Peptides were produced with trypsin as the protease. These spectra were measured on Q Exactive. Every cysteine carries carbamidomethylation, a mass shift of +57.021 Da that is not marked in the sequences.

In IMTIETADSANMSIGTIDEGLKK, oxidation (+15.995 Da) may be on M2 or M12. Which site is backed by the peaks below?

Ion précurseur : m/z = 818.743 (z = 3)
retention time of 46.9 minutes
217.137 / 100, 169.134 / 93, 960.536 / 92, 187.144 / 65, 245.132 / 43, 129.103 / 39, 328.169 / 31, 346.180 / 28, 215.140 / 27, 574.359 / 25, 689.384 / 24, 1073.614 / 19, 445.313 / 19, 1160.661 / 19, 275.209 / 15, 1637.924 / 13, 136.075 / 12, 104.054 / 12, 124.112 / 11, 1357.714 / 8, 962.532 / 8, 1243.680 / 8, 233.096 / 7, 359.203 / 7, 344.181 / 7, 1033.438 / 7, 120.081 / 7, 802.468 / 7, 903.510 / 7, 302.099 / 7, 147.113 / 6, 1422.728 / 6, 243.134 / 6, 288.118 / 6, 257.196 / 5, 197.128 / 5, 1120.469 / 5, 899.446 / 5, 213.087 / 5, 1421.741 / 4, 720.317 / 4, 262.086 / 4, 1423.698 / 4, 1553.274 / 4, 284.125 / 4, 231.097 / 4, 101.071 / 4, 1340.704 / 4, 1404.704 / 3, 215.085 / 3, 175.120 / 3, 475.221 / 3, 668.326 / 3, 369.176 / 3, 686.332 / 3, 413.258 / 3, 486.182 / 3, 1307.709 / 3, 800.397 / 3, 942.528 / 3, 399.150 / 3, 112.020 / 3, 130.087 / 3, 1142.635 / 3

Placement on M12 fits b2 at 245.132, b3 at 346.180 and y13 at 1421.741; placement on M2 does not. The peptide is IMTIETADSANM[Oxidation]SIGTIDEGLKK, with the modification on M12.

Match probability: 99%
Matched peaks:
mz,ion
147.11,y1
275.21,y2
445.31,y4
574.36,y5
689.38,y6
802.47,y7
903.51,y8
960.54,y9
1073.61,y10
1160.66,y11
1421.74,y13
245.13,b2
346.18,b3
129.10,y1-H2O
130.09,y1-NH3
257.20,y2-H2O
942.53,y9-H2O
1142.64,y11-H2O
1404.70,y13-NH3
328.17,b3-H2O
217.14,a2
187.14,internal TI-CO
197.13,internal TI-H2O
213.09,internal ET-H2O
215.09,internal MT-H2O
215.14,internal TI
231.10,internal ET
233.10,internal MT
243.13,internal IE
262.09,internal NM[Oxidation]
288.12,internal TAD
302.10,internal DEG
344.18,internal TIE
475.22,internal MTIE
104.05,imm. M